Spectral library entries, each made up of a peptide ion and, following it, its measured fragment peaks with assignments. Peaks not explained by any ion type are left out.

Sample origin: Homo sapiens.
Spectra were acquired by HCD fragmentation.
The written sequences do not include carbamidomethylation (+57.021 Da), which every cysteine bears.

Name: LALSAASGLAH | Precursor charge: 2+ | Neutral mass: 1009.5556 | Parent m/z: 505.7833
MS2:
110.071   23 <immonium H>
156.076   58 <y1>
157.133   66 <a2>
173.128   19 <int LS-CO>
185.128   100 <b2>
201.123   22 <int LS>
227.113   28 <y2>
254.149   20 <int ALS-H2O>
272.159   9 <int ALS>
298.212   8 <b3>
343.198   12 <int ALSA>
397.216   18 <y4>
484.250   28 <y5>
555.286   36 <y6>
626.322   33 <y7>
713.354   66 <y8>
826.437   28 <y9>
897.469   10 <y10>
Confidence in the match: secure, 99%